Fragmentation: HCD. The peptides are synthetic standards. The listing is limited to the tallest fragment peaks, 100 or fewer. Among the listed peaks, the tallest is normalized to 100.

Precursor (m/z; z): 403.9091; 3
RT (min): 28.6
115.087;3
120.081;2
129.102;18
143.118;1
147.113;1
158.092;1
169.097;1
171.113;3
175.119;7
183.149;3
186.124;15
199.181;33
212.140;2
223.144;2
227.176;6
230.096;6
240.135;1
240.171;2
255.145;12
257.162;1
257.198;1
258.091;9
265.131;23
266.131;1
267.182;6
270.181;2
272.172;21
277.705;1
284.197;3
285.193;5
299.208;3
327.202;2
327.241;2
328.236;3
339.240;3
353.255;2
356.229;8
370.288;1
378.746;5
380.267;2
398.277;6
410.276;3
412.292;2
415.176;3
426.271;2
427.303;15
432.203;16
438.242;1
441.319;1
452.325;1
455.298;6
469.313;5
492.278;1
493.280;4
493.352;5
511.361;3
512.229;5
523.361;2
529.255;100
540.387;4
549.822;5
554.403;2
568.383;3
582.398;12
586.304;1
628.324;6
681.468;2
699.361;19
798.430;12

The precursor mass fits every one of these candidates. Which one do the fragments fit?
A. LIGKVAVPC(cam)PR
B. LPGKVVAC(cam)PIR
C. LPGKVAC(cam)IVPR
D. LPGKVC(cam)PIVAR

LIGKVAVPC(cam)PR, choice A. Matched b and y ions by option: 15 for A, 1 for B, 3 for C and 1 for D.

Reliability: 0.99
Ion assignments: 143.12 = int(IG-CO); 158.09 = y_1-NH3; 171.11 = int(IG); 175.12 = y_1; 186.12 = int(GK); 199.18 = a_2; 227.18 = b_2; 230.10 = int(PC(cam)-CO); 255.15 = y_2-NH3; 258.09 = int(PC(cam)); 265.13 = y_4 2+; 270.18 = int(VAV); 272.17 = y_2; 284.20 = b_3; 285.19 = int(GKV); 299.21 = int(IGK); 356.23 = int(GKVA); 398.28 = int(IGKV); 412.29 = b_4; 415.18 = y_3-NH3; 432.20 = y_3; 492.28 = y_9 2+; 493.35 = b_5-H2O; 511.36 = b_5; 512.23 = y_4-NH3; 529.26 = y_4; 554.40 = a_6; 582.40 = b_6; 628.32 = y_5; 681.47 = b_7; 699.36 = y_6; 798.43 = y_7